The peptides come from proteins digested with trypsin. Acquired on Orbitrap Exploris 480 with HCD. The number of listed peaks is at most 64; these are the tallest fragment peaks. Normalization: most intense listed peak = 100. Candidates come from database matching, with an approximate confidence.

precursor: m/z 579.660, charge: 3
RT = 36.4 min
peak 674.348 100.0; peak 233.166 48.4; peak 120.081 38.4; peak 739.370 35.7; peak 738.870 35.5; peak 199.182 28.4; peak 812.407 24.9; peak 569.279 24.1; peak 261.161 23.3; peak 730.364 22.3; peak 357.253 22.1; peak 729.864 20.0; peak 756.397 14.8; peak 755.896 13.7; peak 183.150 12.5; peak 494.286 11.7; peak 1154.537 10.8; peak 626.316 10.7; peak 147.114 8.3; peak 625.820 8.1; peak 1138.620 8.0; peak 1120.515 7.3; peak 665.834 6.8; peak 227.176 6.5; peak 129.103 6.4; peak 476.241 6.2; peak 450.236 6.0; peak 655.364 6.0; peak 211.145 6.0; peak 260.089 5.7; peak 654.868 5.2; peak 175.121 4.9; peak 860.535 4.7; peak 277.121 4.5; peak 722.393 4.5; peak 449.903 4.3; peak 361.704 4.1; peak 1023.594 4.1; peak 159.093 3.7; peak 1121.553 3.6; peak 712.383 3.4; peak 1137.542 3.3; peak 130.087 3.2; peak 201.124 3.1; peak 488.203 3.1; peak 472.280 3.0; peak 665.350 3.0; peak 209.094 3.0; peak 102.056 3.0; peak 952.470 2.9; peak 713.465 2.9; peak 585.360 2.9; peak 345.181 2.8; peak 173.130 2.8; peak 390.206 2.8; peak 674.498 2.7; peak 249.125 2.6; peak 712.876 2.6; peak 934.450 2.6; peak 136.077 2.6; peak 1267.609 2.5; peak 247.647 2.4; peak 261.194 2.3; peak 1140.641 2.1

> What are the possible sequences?
LLSDGLDYFKIDPLK
Certainty: 0.99

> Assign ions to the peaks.
immonium F 120.08, y1-18 129.10, y1-17 130.09, immonium Y 136.08, y1 147.11, a2 199.18, b2 227.18, internal-SDG 260.09, y3 357.25, y4 472.28, y5 585.36, y11(2+) 654.87, y11(2+) iso1 655.36, y12(2+) 712.38, y6 713.47, y13(2+) 755.90, y13(2+) iso1 756.40, y7 860.54, y8 1023.59, y9 1138.62